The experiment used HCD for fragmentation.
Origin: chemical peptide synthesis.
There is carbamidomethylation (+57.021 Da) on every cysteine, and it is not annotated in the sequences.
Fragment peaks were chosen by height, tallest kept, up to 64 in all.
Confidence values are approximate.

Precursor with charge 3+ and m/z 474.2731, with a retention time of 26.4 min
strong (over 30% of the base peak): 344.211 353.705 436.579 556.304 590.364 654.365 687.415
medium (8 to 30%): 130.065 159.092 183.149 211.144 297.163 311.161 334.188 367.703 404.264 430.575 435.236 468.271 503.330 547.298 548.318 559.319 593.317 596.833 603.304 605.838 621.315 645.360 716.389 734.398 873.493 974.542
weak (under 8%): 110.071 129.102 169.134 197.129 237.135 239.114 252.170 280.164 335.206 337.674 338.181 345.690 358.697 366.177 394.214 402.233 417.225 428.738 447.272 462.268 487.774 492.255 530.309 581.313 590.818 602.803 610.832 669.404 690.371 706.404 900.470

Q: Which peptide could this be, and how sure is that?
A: LPVHTWPSVTRK (confidence 0.99)

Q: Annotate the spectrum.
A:
y(6)^2+	344.211
y(11)^2+	654.365
y(6)	687.415
y(11)^3+	436.579
y(5)	590.364
y(9)^2+	556.304
y(4)	503.330
parent-18^3+	468.271
y(11)-18^2+	645.360
y(10)^2+	605.838
y(3)	404.264
PVHTW internal	621.315
b(6)^2+	367.703
b(6)	734.398
y(9)-18^2+	547.298
imm W	159.092
b(5)	548.318
b(6)-18	716.389
PVHT internal	435.236
b(2)	211.144
a(2)	183.149
y(8)	974.542
y(10)-18^2+	596.833
y(7)	873.493
PVH internal	334.188
y(6)-18	669.404
a(6)	706.404
b(5)-18	530.309
VH internal	237.135
imm H	110.071
y(6)-18^2+	335.206
PV-28 internal	169.134
b(4)	447.272
HT internal	239.114
y(8)^2+	487.774
y(7)-17^2+	428.738
VHT internal	338.181
y(1)-18	129.102
PV internal	197.129
b(6)-18^2+	358.697
y(4)^2+	252.170
b(8)-18	900.470